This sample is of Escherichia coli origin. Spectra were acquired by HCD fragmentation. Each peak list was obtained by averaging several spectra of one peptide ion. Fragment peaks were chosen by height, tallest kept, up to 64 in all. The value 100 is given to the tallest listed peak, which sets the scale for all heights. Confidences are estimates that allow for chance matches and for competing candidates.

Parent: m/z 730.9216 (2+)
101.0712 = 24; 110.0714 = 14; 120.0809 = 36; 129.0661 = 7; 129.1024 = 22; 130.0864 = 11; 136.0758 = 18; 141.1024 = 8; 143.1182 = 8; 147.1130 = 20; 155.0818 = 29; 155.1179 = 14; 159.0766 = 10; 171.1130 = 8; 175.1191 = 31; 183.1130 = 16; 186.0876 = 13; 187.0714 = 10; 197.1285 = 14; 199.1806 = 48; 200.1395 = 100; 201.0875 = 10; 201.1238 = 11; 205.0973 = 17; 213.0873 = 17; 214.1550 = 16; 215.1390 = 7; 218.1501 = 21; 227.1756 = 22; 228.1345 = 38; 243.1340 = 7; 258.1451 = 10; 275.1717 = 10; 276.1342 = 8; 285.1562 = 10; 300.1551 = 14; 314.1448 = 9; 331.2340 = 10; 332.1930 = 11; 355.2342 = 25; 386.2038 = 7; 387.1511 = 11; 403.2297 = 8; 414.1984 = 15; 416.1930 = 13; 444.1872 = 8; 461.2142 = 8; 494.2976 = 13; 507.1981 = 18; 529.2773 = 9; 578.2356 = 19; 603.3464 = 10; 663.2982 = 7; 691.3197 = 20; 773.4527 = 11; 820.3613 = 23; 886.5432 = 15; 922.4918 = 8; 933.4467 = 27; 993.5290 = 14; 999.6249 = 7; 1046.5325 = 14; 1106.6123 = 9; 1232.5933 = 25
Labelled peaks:
- imm. Q, 101.0712
- y1-H2O, 129.1024
- y1-NH3, 130.0864
- imm. Y, 136.0758
- y1, 147.1130
- a2, 199.1806
- y2-H2O, 200.1395
- y2-NH3, 201.1238
- y2, 218.1501
- b2, 227.1756
- internal IAD, 300.1551
- y3, 331.2340
- b3, 355.2342
- internal ADEA, 387.1511
- y4, 494.2976
- y8, 922.4918
- y9, 993.5290
- y10, 1106.6123
Proposed sequence: LIQIADEALYIAK [99%]
Modifications: none; Molecular formula: C68H113N15O20; Share of listed intensity explained: 38%; Bonds covered: 8 of 12; Species: Escherichia coli; Residues the ladder does not order: D6-L9